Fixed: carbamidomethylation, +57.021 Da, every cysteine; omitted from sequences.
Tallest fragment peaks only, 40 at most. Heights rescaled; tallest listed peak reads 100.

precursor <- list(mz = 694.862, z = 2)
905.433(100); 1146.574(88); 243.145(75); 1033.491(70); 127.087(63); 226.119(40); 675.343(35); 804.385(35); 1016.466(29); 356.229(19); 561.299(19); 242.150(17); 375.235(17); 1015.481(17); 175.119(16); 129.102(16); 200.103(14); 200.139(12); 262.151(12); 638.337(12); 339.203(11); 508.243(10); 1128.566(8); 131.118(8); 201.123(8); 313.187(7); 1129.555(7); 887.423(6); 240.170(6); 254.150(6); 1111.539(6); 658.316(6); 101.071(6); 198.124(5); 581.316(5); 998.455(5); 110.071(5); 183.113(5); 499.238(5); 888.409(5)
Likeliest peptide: [+43.0058]-AKLQTENGELSR
Conf.: 99%
Next best: nothing close
Monoisotopic mass: 1387.7056 Da
Share of listed intensity explained: 79%
Measured neutral mass: 1387.709 Da
Order taken from the database: A1-K2, G8-E9
Ion assignments:
| m/z | ion |
|---|---|
| 101.071 | immonium Q |
| 175.119 | y1 |
| 183.113 | internal-LS-H2O |
| 201.123 | internal-LS |
| 226.119 | b2-NH3 |
| 242.150 | internal-LQ |
| 243.145 | b2 |
| 262.151 | y2 |
| 339.203 | b3-NH3 |
| 356.229 | b3 |
| 375.235 | y3 |
| 499.238 | b9-NH3^2 |
| 508.243 | y9-H2O^2 |
| 561.299 | y5 |
| 658.316 | y6-NH3 |
| 675.343 | y6 |
| 804.385 | y7 |
| 887.423 | y8-H2O |
| 888.409 | y8-NH3 |
| 905.433 | y8 |
| 1015.481 | y9-H2O |
| 1016.466 | y9-NH3 |
| 1033.491 | y9 |
| 1128.566 | y10-H2O |
| 1129.555 | y10-NH3 |
| 1146.574 | y10 |

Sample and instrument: The sample originates from Homo sapiens. Experimental condition: clinical group: histologically normal; time: adult; material: esophagus; extract: basic reversed-phase peptide fractionation; method: basic reversed-phase fractionation, LTQ Orbitrap Velos; fraction: 09. The digest was prepared with trypsin. Fragmented by HCD.